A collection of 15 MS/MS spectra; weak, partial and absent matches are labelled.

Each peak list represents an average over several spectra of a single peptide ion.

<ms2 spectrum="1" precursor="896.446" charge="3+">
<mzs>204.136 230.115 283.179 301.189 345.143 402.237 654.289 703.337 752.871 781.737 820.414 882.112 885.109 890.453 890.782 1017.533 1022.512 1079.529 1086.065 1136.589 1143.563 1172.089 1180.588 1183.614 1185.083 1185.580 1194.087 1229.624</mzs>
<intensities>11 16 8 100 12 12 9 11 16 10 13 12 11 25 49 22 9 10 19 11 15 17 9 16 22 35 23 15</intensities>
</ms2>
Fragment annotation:
- 204.14: y2
- 301.19: y3
- 402.24: y4
- 1183.61: y12
- 1017.53: y20^2
- 1086.07: y21^2
- 1136.59: y22^2
- 781.74: y23^3
- 1229.62: y24^2
- 230.12: b2
- 345.14: b3
- 654.29: b6
- 703.34: b13^2
- 752.87: b14^2
- 1022.51: b20^2
- 1079.53: b21^2
- 1143.56: b22^2
- 1194.09: b23^2
- 283.18: y3-18
- 1185.08: b23-18^2
- 1185.58: b23-17^2
- 890.45: prec-18^3
- 890.78: prec-17^3
Interpretation: TQDATHGNSLSHRVPGSIGQNQTPGK
Confidence: 90%
Modifications: none; Share of listed intensity explained: 88%; Stretches of unproven order: T1-Q2, G7-R13, P15-Q20, G25-K26

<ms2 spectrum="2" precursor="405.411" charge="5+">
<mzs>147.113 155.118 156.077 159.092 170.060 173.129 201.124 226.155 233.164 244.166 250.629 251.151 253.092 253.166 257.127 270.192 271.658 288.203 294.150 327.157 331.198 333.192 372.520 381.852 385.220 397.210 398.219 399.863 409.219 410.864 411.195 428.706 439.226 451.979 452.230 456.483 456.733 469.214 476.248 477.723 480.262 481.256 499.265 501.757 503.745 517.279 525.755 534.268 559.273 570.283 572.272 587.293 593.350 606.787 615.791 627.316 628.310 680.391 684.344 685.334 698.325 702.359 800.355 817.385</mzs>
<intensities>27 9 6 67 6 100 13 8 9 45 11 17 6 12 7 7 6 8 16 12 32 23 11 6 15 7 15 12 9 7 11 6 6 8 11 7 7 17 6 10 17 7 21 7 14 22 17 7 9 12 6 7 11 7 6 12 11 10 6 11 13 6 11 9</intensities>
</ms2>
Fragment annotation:
- 147.11: y1
- 333.19: y2
- 480.26: y3
- 593.35: y4
- 680.39: y5
- 409.22: y6^2
- 501.76: y8^2
- 570.28: y9^2
- 627.32: y11^2
- 201.12: b2
- 173.13: a2
- 452.23: int NHSL
- 499.27: int LRNN[Deamidated]
- 534.27: int SLFW
- 159.09: W immonium
Interpretation: TVLRNN[Deamidated]AGGHANHSLFWK
Confidence: 45%
Other candidates: TVLRN[Deamidated]NAGGHANHSLFWK, probability 45%; TVLRNNAGGHAN[Deamidated]HSLFWK, probability 5%
These differ only in where the modification sits.

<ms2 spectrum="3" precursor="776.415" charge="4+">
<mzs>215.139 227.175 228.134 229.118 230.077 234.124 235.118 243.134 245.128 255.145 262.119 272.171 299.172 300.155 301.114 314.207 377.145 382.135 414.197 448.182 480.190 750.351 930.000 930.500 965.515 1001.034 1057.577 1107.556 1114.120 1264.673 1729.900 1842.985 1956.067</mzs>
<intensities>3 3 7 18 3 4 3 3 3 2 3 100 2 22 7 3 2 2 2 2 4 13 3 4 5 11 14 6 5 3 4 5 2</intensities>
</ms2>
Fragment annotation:
- 272.17: y2
- 750.35: y6
- 1107.56: y9
- 930.00: y16^2
- 965.52: y17^2
- 1001.03: y18^2
- 1057.58: y19^2
- 1114.12: y20^2
- 1264.67: y23^2
- 314.21: b3
- 255.15: y2-17
- 227.18: int II
- 228.13: int IN
- 234.12: int NF-28
- 235.12: int PH
- 245.13: int PF
- 262.12: int NF
- 300.16: int N[Deamidated]AI
- 377.15: int NFD
- 382.14: int HED
- 930.50: y16^2+i
Interpretation: TVINFDN[Deamidated]AIIAAGSRPIQLPFIPHEDPR
Confidence: 75%
Other candidates: TVIN[Deamidated]FDNAIIAAGSRPIQLPFIPHEDPR, probability 15%
These differ only in where the modification sits.

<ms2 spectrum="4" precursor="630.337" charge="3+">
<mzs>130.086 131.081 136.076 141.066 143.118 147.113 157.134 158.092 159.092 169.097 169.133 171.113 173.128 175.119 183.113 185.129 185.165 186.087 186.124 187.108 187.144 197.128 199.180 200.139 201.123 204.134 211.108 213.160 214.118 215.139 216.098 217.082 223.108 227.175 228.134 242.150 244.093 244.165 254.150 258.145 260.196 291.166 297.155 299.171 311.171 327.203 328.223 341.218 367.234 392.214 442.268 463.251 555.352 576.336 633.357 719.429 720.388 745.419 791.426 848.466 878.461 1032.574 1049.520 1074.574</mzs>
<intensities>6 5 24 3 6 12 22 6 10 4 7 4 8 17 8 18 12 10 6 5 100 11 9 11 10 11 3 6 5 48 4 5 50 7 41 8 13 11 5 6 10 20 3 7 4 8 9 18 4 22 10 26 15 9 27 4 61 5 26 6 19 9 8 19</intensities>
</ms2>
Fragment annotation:
- 147.11: y1
- 204.13: y2
- 291.17: y3
- 392.21: y4
- 463.25: y5
- 576.34: y6
- 633.36: y7
- 720.39: y8
- 791.43: y9
- 878.46: y10
- 1049.52: y12
- 215.14: b2
- 328.22: b3
- 442.27: b4
- 555.35: b5
- 130.09: y1-17
- 186.12: y2-18
- 187.11: y2-17
- 197.13: b2-18
- 187.14: a2
- 143.12: int GL-28
- 157.13: int LA-28
- 171.11: int GL
- 185.13: int LA
- 185.17: int LV-28
- 199.18: int IL-28
- 200.14: int LN-28
- 213.16: int LV
- 216.10: int ASG
- 227.18: int IL
- 228.13: int LN
- 242.15: int GLA
- 244.09: int N[Deamidated]AG
- 258.15: int SGL
- 327.20: int NLV
- 341.22: int ILN
Interpretation: TILNLVN[Deamidated]AGNSASGLATSGK
Confidence: 95%
Other candidates: TILNLVNAGN[Deamidated]SASGLATSGK, probability 5%
These differ only in where the modification sits.
Modifications: deamidation on N7; Share of listed intensity explained: 71%; Stretches of unproven order: T1-I2, V6-A8, G9-N10

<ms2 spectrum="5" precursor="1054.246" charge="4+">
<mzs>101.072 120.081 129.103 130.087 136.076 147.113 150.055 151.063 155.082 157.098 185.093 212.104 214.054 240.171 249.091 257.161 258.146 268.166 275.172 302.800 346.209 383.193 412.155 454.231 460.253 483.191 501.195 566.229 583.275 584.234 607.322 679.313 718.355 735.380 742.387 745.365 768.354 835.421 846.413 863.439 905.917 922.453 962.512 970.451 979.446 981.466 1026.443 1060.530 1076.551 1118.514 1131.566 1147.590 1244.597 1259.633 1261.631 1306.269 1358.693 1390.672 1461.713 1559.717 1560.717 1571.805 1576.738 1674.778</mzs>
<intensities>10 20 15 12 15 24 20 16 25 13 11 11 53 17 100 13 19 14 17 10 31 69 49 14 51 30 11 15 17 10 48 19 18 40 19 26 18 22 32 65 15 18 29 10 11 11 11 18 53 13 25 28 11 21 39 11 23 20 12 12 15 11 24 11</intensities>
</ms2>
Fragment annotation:
- 147.11: y1
- 275.17: y2
- 346.21: y3
- 460.25: y4
- 607.32: y5
- 735.38: y6
- 863.44: y7
- 962.51: y8
- 1076.55: y9
- 1147.59: y10
- 1261.63: y11
- 1390.67: y12
- 1461.71: y13
- 1576.74: y14
- 922.45: y17^2
- 1244.60: y34^3
- 249.09: b2
- 412.16: b3
- 483.19: b4
- 584.23: b5
- 1026.44: b9
- 905.92: b16^2
- 979.45: b17^2
- 129.10: y1-18
- 130.09: y1-17
- 257.16: y2-18
- 258.15: y2-17
- 718.36: y6-17
- 846.41: y7-17
- 1559.72: y14-17
- 185.09: b2-64
- 566.23: b5-18
- 679.31: b6-18
- 768.35: b14-17^2
- 970.45: b17-18^2
- 1560.72: b29-18^2
- 155.08: int PG
- 212.10: int NP
- 268.17: int PGI
- 383.19: int PGID
- 454.23: int PGIDA
- 583.28: int PGIDAE
- 101.07: Q immonium
- 120.08: F immonium
- 136.08: Y immonium
Interpretation: TM[Oxidation]YATLEEAIDAAREEFLADNPGIDAENANVQQFNAQK
Confidence: 99%
Modifications: oxidation on M2; Share of listed intensity explained: 77%; Stretches of unproven order: T1-M2, L6-A9, I10-E16, L18-N21, P22-I24

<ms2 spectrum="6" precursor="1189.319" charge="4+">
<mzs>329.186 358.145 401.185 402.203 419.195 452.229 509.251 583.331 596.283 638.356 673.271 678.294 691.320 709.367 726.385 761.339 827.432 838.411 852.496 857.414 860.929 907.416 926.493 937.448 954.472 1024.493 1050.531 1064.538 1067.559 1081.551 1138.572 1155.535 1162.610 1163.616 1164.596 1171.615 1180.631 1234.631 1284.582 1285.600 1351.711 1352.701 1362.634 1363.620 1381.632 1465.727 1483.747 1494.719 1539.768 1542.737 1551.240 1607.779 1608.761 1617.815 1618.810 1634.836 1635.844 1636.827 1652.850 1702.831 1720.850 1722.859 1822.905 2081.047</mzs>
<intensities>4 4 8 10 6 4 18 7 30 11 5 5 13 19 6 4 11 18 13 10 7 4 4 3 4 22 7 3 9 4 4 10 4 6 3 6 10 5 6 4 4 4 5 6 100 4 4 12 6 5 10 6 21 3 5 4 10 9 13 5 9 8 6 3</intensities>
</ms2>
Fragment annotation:
- 452.23: y3
- 509.25: y4
- 596.28: y5
- 709.37: y6
- 838.41: y7
- 1024.49: y8
- 1155.54: y9
- 1284.58: y10
- 1381.63: y11
- 691.32: y11^2
- 1494.72: y12
- 1608.76: y13
- 1822.91: y15
- 1551.24: y28^2
- 1607.78: y29^2
- 402.20: b4
- 726.39: b7
- 954.47: b9
- 1067.56: b10
- 1352.70: b13
- 1483.75: b14
- 1363.62: y11-18
- 937.45: b9-17
- 1050.53: b10-17
- 1163.62: b11-17
- 1465.73: b14-18
- 1635.84: b16-18
- 1636.83: b16-17
- 329.19: int TLN
- 358.15: int PEM
- 419.20: int PYGT
- 673.27: int PEMWE
- 1285.60: y10+i
Interpretation: SSINPNLNNILGN[Deamidated]MGLPYGTMGATQN[Deamidated]GSLTLNLPEMWEISGYNR
Confidence: 75%
Other candidates: SSINPNLNNILGNMGLPYGTMGATQN[Deamidated]GSLTLN[Deamidated]LPEMWEISGYNR, probability 10%
These differ only in where the modification sits.

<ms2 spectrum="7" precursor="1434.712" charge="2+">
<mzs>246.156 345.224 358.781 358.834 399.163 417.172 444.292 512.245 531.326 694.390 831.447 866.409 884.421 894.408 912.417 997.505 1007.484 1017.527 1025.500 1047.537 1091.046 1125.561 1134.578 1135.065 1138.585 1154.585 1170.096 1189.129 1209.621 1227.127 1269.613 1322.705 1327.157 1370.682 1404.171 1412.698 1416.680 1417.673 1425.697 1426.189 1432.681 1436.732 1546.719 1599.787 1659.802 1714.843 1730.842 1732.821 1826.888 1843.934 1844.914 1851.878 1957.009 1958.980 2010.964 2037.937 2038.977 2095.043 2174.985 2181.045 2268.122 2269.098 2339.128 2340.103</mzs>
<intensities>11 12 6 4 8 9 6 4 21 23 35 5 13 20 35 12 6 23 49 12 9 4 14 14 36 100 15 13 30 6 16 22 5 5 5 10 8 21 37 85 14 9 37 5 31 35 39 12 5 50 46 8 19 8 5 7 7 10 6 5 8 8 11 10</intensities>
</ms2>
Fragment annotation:
- 246.16: y2
- 345.22: y3
- 444.29: y4
- 531.33: y5
- 694.39: y6
- 831.45: y7
- 1017.53: y8
- 1154.59: y9
- 1269.61: y10
- 1432.68: y11
- 1546.72: y12
- 1659.80: y13
- 1730.84: y14
- 1843.93: y15
- 1957.01: y16
- 1047.54: y17^2
- 1091.05: y18^2
- 2268.12: y19
- 1134.58: y19^2
- 1170.10: y20^2
- 1327.16: y23^2
- 417.17: b4
- 912.42: b9
- 1025.50: b10
- 1138.59: b11
- 1209.62: b12
- 1322.71: b13
- 1436.73: b14
- 1714.84: b16
- 1851.88: b17
- 1826.89: y15-17
- 1125.56: y19-18^2
- 399.16: b4-18
- 512.25: b5-18
- 894.41: b9-18
- 1007.48: b10-18
- 884.42: a9
- 997.51: a10
- 1425.70: prec-18^2
- 1426.19: prec-17^2
- 1135.07: y19^2+i
- 1844.91: y15+i
- 2269.10: y19+i
Interpretation: TNNSIASSHILALNYDHWHYSVVAR
Confidence: 99%
Modifications: none; Share of listed intensity explained: 86%; Stretches of unproven order: T1-N2, N3-S4, A24-R25

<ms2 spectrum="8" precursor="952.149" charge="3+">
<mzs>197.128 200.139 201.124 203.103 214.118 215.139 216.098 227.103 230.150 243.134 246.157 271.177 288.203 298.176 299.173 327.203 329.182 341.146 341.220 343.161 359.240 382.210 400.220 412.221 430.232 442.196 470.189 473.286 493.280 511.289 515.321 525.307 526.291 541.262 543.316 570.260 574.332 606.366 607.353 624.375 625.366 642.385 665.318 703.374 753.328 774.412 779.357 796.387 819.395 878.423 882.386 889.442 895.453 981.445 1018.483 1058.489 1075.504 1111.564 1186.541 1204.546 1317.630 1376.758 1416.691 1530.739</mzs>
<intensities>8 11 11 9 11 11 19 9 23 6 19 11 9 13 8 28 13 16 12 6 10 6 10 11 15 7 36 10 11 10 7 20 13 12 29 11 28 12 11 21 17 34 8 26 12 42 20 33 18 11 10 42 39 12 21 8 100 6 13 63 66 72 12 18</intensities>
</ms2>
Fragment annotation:
- 288.20: y2
- 359.24: y3
- 473.29: y4
- 574.33: y5
- 703.37: y6
- 774.41: y7
- 889.44: y8
- 1018.48: y9
- 1075.50: y10
- 1204.55: y11
- 1317.63: y12
- 1416.69: y13
- 203.10: b2
- 430.23: b4
- 543.32: b5
- 642.39: b6
- 1111.56: b10
- 271.18: y2-17
- 1186.54: y11-18
- 298.18: b3-18
- 412.22: b4-18
- 525.31: b5-18
- 526.29: b5-17
- 624.38: b6-18
- 515.32: a5
- 197.13: int VP
- 215.14: int TI
- 216.10: int TN
- 227.10: int PE
- 243.13: int LE
- 299.17: int NAL
- 327.20: int NLV
- 329.18: int TIN
- 341.15: int PEN
- 341.22: int INL
- 343.16: int NEV
- 400.22: int TNAL
- 470.19: int PENE
Interpretation: TTINLVPENEVLN[Deamidated]VLEGEDAETNALR
Confidence: 55%
Other candidates: TTINLVPEN[Deamidated]EVLNVLEGEDAETNALR, probability 45%
These differ only in where the modification sits.

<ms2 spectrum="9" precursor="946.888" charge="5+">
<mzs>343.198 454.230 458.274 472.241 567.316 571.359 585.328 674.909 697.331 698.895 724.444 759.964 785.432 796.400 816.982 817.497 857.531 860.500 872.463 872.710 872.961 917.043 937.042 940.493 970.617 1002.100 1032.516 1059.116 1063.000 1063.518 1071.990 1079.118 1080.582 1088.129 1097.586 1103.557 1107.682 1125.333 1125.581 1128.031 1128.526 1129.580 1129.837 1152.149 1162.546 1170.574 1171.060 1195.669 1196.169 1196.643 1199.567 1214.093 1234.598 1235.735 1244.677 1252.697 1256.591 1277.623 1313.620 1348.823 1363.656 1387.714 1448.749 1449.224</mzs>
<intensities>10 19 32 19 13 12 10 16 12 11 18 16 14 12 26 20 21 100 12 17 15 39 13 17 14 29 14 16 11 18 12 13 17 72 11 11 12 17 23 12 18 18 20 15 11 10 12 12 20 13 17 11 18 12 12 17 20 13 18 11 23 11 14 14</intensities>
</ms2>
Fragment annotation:
- 458.27: y4
- 571.36: y5
- 857.53: y8
- 970.62: y9
- 1107.68: y10
- 1235.74: y11
- 1348.82: y12
- 674.91: y12^2
- 724.44: y13^2
- 759.96: y14^2
- 816.98: y15^2
- 860.50: y16^2
- 917.04: y17^2
- 1002.10: y19^2
- 1088.13: y21^2
- 1196.17: y23^2
- 1449.22: y27^2
- 343.20: b4
- 472.24: b5
- 585.33: b6
- 1170.57: b22^2
- 1214.09: b23^2
- 937.04: y18-17^2
- 1079.12: y21-18^2
- 1244.68: y24-18^2
- 454.23: b5-18
- 567.32: b6-18
- 697.33: b14-17^2
- 817.50: y15^2+i
- 1171.06: b22^2+i
Interpretation: TIAGEIGSSTMPHKVNPIDFEN[Deamidated]SEGN[Deamidated]LGLSNAVLQHLASKLPVSR
Confidence: 40%
Other candidates: TIAGEIGSSTMPHKVN[Deamidated]PIDFENSEGN[Deamidated]LGLSNAVLQHLASKLPVSR, probability 35%; TIAGEIGSSTMPHKVN[Deamidated]PIDFEN[Deamidated]SEGNLGLSNAVLQHLASKLPVSR, probability 10%
These differ only in where the modification sits.

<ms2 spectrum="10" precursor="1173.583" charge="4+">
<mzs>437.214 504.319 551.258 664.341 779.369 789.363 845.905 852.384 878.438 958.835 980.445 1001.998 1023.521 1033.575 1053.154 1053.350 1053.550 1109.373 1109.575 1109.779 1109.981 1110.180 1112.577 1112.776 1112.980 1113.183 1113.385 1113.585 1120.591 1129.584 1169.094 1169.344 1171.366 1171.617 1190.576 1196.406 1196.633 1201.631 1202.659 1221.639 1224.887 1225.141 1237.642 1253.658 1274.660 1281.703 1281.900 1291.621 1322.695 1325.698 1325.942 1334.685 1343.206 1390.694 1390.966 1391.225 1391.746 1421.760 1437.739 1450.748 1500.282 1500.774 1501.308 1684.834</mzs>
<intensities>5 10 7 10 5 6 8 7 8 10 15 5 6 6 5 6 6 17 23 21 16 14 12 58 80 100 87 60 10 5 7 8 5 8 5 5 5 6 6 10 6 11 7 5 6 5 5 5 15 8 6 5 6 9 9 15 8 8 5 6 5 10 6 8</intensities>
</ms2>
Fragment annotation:
- 504.32: y4
- 1033.58: y9
- 1120.59: y10
- 1221.64: y11
- 1322.70: y12
- 1421.76: y13
- 1500.77: y27^2
- 852.38: b9
- 980.45: b10
- 1190.58: b12
- 1291.62: b13
- 1169.09: prec-18^4
- 1169.34: prec-17^4
Interpretation: TAEGGAEHVQPITGDN[Deamidated]IVN[Deamidated]VLDDFRQAGYTVVTTSSEQGKPLFK
Confidence: 85%
Modifications: deamidation on N16 and deamidation on N19; Share of listed intensity explained: 13%; Stretches of unproven order: T1-V9, P11-I12, G14-I17, V18-V31, S36-K40, P41-K44

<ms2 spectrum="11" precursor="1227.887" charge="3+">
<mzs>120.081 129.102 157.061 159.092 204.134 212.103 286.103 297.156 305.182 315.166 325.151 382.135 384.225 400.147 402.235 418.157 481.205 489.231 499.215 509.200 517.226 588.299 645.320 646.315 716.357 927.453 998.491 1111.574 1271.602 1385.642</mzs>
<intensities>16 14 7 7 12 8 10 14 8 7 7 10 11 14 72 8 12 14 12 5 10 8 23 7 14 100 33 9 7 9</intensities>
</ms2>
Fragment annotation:
- 204.13: y2
- 305.18: y3
- 402.24: y4
- 588.30: y6
- 645.32: y7
- 716.36: y8
- 927.45: y10
- 998.49: y11
- 1111.57: y12
- 1271.60: y13
- 1385.64: y14
- 418.16: b5
- 517.23: b6
- 129.10: y1-18
- 384.23: y4-18
- 157.06: b2-18
- 286.10: b3-18
- 400.15: b5-18
- 499.22: b6-18
- 489.23: a6
- 212.10: int PN
- 120.08: F immonium
- 159.09: W immonium
- 646.32: y7+i
Interpretation: SSEGGVFNNAAQVWN[Deamidated]HTFYWNC[Carbamidomethyl]LAPNAGGEPTGK
Confidence: 30%
Other candidates: SSEGGVFNN[Deamidated]AAQVWNHTFYWNC[Carbamidomethyl]LAPNAGGEPTGK, probability 30%; SSEGGVFN[Deamidated]NAAQVWNHTFYWNC[Carbamidomethyl]LAPNAGGEPTGK, probability 25%; SSEGGVFNNAAQVWNHTFYWN[Deamidated]C[Carbamidomethyl]LAPNAGGEPTGK, probability 5%
These differ only in where the modification sits.

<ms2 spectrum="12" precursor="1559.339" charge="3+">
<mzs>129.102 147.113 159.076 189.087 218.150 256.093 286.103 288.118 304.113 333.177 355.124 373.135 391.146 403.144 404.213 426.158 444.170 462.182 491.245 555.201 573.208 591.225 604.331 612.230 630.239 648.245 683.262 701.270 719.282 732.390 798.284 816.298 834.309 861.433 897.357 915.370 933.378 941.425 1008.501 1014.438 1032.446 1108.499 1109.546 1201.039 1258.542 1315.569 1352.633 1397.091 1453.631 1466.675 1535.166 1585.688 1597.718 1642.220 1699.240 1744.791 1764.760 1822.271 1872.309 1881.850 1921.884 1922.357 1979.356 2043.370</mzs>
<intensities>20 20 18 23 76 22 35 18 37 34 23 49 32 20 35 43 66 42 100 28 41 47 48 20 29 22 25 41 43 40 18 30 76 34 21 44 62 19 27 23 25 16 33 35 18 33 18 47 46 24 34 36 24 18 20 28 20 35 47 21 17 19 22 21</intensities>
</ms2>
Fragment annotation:
- 147.11: y1
- 218.15: y2
- 333.18: y3
- 404.21: y4
- 491.25: y5
- 604.33: y6
- 732.39: y7
- 861.43: y8
- 1008.50: y9
- 1109.55: y10
- 1352.63: y12
- 1466.68: y13
- 1597.72: y14
- 1744.79: y15
- 1881.85: y16
- 941.43: y16^2
- 1201.04: y20^2
- 1258.54: y21^2
- 1315.57: y22^2
- 1397.09: y23^2
- 1453.63: y24^2
- 1535.17: y25^2
- 1585.69: y26^2
- 1642.22: y27^2
- 1872.31: y31^2
- 1979.36: y33^2
- 2043.37: y35^2
- 189.09: b2
- 304.11: b3
- 391.15: b4
- 462.18: b5
- 591.23: b6
- 648.25: b7
- 719.28: b8
- 834.31: b9
- 933.38: b10
- 1032.45: b11
- 129.10: y1-18
- 286.10: b3-18
- 373.14: b4-18
- 444.17: b5-18
- 573.21: b6-18
- 630.24: b7-18
- 701.27: b8-18
- 816.30: b9-18
- 915.37: b10-18
- 1014.44: b11-18
- 159.08: int SA
- 288.12: int SAE
- 403.14: int DSAE
Interpretation: STDSAEGADVVDMN[Deamidated]LTYLYNDGEFWHFMNNETFEQLSADAK
Confidence: 99%
Modifications: deamidation on N14; Share of listed intensity explained: 84%; Stretches of unproven order: S1-T2, D12-N14, G22-W25, N30-E31

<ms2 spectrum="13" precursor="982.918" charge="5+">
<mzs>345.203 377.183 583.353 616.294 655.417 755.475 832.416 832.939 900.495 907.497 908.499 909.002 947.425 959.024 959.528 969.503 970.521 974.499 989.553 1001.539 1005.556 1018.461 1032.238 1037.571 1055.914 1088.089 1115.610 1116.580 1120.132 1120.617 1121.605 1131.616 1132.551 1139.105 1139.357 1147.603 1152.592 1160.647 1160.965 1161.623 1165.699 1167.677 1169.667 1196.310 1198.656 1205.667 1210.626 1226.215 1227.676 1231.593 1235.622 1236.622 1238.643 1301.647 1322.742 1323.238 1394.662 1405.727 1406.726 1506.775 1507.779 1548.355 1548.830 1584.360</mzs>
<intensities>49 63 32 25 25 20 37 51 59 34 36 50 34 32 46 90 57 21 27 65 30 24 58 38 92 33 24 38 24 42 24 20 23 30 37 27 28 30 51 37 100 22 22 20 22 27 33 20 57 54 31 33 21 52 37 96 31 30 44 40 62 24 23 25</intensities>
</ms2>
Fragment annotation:
- 755.48: y7
- 1165.70: y11
- 583.35: y11^2
- 1005.56: y18^2
- 1120.13: y20^2
- 1169.67: y21^2
- 1226.22: y22^2
- 1032.24: y29^3
- 1055.91: y30^3
- 1131.62: y32^3
- 1160.65: y33^3
- 377.18: b3
- 947.43: b9
- 1018.46: b10
- 1231.59: b12
- 1120.62: y20^2+i
- 1160.97: y33^3+i
Interpretation: TQFMGPEGVANVSLSNIAGESAEGLLVTKPKNYDQVPANKPIVDAIK
Confidence: 90%
Modifications: none; Share of listed intensity explained: 29%; Stretches of unproven order: T1-F3, M4-V9, N11-V12, S13-L14, N16-I17, G19-L25, T28-K29, P30-V36, P37-K40, P41-K47

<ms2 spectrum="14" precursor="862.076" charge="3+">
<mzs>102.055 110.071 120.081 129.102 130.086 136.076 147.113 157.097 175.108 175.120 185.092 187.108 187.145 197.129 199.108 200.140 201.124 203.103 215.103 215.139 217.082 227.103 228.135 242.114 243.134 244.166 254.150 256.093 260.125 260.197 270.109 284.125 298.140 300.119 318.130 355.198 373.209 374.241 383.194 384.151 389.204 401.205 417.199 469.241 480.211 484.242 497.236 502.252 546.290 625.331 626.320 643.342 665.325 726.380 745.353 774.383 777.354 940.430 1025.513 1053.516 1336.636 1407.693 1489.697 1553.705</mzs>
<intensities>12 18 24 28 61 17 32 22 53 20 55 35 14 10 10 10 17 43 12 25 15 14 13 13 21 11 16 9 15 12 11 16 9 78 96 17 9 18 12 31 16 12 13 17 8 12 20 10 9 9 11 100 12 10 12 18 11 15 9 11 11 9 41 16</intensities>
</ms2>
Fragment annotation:
- 147.11: y1
- 260.20: y2
- 374.24: y3
- 546.29: y5
- 643.34: y6
- 774.38: y7
- 203.10: b2
- 318.13: b3
- 417.20: b4
- 940.43: b9
- 1053.52: b10
- 1336.64: b13
- 129.10: y1-18
- 130.09: y1-17
- 625.33: y6-18
- 626.32: y6-17
- 185.09: b2-18
- 300.12: b3-18
- 175.11: a2
- 389.20: a4
- 1025.51: a10
- 157.10: int GV
- 187.11: int DV-28
- 187.15: int TI-28
- 197.13: int TI-18
- 199.11: int PE-28
- 200.14: int NI-28
- 201.12: int VT
- 215.10: int DV
- 215.14: int TI
- 217.08: int TD
- 227.10: int PE
- 228.14: int NI
- 242.11: int TGT-18
- 260.13: int TGT
- 270.11: int PGD
- 284.13: int PEG
- 373.21: int TGTI
- 383.19: int PEGV
- 384.15: int PGDN
- 497.24: int PGDNI
- 102.06: E immonium
Interpretation: TTDVTGTIELPEGVEM[Oxidation]VMPGDNIK, carrying a sodium ion in place of a proton (+21.982 Da) at an undetermined site
Confidence: 98%

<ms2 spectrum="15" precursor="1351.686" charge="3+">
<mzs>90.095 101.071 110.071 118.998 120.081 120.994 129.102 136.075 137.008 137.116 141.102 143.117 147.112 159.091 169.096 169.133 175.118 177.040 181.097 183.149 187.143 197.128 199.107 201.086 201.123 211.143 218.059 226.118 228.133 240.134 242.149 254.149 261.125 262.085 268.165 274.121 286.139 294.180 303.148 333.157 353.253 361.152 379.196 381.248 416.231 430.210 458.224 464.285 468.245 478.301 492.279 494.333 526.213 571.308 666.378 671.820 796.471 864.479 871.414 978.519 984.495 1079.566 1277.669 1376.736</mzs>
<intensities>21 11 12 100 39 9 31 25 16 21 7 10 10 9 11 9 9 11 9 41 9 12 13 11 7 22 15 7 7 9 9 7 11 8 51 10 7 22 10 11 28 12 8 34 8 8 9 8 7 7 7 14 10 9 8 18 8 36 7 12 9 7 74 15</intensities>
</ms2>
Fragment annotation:
- 147.11: y1
- 294.18: y2
- 478.30: y4
- 666.38: y6
- 864.48: y8
- 978.52: y9
- 1079.57: y10
- 1277.67: y12
- 1376.74: y13
- 262.09: b3
- 361.15: b4
- 129.10: y1-18
- 333.16: a4
- 268.17: int PIG
- 286.14: int PTS
- 381.25: int PIGI
- 430.21: int C[Carbamidomethyl]GIV
- 458.22: int PTSTA
- 494.33: int PIGII
- 571.31: int PTSTAI
- 120.08: F immonium
Interpretation: TCGVLSEDDTFGTITIAEPIGIIC[Carbamidomethyl]GIVPTTNPTSTAIFK
Confidence: 90%
Modifications: carbamidomethylation on C24; Share of listed intensity explained: 41%; Stretches of unproven order: T1-G3, L5-I26, P28-T29, P32-T33, S34-T35, A36-I37

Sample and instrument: The sample comes from Escherichia coli. Precursor fragmentation: HCD.